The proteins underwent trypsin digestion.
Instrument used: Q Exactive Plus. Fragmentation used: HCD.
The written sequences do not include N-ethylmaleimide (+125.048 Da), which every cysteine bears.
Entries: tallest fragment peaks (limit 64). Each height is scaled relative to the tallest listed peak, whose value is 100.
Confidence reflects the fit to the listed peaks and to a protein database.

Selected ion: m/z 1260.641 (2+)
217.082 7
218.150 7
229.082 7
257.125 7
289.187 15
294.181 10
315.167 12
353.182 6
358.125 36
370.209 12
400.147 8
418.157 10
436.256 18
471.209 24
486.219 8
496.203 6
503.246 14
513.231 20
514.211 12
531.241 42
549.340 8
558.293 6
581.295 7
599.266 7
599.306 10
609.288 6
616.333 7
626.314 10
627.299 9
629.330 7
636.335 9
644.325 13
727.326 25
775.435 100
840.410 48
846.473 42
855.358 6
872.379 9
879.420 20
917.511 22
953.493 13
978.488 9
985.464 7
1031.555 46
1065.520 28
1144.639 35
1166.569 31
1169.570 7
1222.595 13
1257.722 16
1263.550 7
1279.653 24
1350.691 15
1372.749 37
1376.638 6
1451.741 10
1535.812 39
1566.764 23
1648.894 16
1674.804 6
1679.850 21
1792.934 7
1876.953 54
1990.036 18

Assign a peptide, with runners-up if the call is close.
SESNLICLYDLLNAAPELFAAK
Certainty: almost certain, 99%

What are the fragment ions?
b2 217.082, y2 218.150, internal-NAA 257.125, y3 289.187, internal-SNL 315.167, internal-LNAA 370.209, b4-H2O 400.147, b4 418.157, y4 436.256, a5 503.246, b5-H2O 513.231, b5-NH3 514.211, b5 531.241, y5 549.340, internal-PELFA 558.293, a6 616.333, b6-H2O 626.314, b6-NH3 627.299, internal-PELFAA 629.330, b6 644.325, y7 775.435, y8 846.473, b7-NH3 855.358, b7 872.379, y9 917.511, b8 985.464, y10 1031.555, y11 1144.639, y12 1257.722, b10 1263.550, y13 1372.749, b11 1376.638, y14 1535.812, y15 1648.894, b14 1674.804, y16 1876.953, y17 1990.036

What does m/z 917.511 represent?
The signal at m/z 917.511 corresponds to y9, namely the last 9 residues (AAPELFAAK), charge 1+.

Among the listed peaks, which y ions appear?
y2, y3, y4, y5, y7, y8, y9, y10, y11, y12, y13, y14, y15, y16 and y17.

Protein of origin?
Proteasome-associated protein ECM29 homolog (CG8858, Q9V677), residues 665 to 686.

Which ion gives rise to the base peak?
That peak, m/z 775.435, is y7: the last 7 residues (PELFAAK), charge 1+.